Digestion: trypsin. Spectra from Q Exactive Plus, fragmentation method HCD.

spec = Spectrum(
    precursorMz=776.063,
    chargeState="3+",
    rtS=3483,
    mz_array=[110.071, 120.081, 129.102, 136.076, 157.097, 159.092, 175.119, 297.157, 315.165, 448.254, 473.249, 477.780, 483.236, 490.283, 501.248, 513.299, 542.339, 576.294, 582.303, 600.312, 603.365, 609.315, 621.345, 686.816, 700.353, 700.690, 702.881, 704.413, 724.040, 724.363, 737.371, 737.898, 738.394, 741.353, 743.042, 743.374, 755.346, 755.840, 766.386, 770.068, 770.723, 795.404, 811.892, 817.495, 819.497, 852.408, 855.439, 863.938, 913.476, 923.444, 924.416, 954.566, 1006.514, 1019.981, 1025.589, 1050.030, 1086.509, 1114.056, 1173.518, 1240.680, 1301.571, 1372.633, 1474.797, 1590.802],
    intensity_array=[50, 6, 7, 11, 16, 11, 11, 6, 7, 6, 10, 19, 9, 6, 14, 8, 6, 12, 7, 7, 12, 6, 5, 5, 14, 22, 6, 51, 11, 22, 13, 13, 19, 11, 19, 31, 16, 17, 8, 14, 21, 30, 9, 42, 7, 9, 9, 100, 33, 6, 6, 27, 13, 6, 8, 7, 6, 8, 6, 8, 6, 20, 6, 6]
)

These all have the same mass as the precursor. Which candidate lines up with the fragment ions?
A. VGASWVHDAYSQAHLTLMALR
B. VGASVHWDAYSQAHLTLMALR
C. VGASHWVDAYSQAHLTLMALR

Final answer: A, VGASWVHDAYSQAHLTLMALR. In terms of matched b and y ions, the counts are 33 for A, 29 for B and 29 for C.

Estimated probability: 0.99
Fragment matches: 863.938 y15(2+), 704.413 y6, 110.071 immonium H, 817.495 y7, 913.476 y16(2+), 743.374 y20(3+) isotope, 795.404 y14(2+), 954.566 y8, 700.690 y18(3+) isotope, 1372.633 b13, 743.042 y20(3+), 477.780 y8(2+), 738.394 y13(2+) isotope, 755.346 b14(2+), 157.097 b2, 501.248 b5, 770.068 parent-18(3+), 700.353 y18(3+), 1006.514 y17(2+), 737.371 b7, 737.898 y13(2+), 603.365 y5, 136.076 immonium Y, 159.092 immonium W, 175.119 y1, 473.249 y4-17, 811.892 b15(2+), 855.439 y15-17(2+), 852.408 b8, 483.236 b5-18, 513.299 y9(2+), 1240.680 y11, 1114.056 y20(2+), 1025.589 y9, 582.303 b6-18, 600.312 b6, 315.165 b4, 129.102 a2, 1050.030 y18(2+), 490.283 y4, 923.444 b9, 1086.509 b10, 1474.797 y13, 1301.571 b12, 297.157 b4-18, 1173.518 b11, 1019.981 b19(2+), 686.816 b13(2+)